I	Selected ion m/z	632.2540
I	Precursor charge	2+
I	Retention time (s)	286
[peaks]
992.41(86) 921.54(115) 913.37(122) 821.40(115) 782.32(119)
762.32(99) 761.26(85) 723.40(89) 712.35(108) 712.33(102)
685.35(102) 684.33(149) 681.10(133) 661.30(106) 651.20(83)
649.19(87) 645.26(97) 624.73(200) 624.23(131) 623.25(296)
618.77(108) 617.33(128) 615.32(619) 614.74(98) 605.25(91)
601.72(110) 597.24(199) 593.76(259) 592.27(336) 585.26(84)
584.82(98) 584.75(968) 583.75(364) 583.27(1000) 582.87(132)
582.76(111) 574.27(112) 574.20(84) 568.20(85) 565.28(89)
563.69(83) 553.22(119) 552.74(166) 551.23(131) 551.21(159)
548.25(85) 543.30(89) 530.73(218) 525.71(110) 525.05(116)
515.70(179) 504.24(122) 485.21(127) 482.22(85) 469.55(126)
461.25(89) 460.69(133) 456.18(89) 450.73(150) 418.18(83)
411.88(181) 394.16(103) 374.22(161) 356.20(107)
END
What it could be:
1) ASGEHS(+79.97)PGSGAAR | 99%
Mods: phosphorylation on S6 | Chemical formula: C46H75N18O22P | Theoretical neutral mass: 1262.5041 Da | Share of listed intensity explained: 32% | Backbone bonds with an ion: 5 of 12
What each peak is: 374.22 [y4], 460.69 [b11-98(2+)], 461.25 [y5], 504.24 [y11-98(2+)], 515.70 [y10-18(2+)], 551.21 [b6-98], 553.22 [y11(2+)], 583.27 [precursor-98(2+)], 615.32 [y7], 623.25 [precursor-18(2+)], 649.19 [b6], 684.33 [y8-98], 782.32 [y8], 821.40 [y9-98]

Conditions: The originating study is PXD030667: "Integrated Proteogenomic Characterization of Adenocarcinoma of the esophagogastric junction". Species of origin: Homo sapiens. The proteins had been digested by trypsin. Which instrument? autoflex.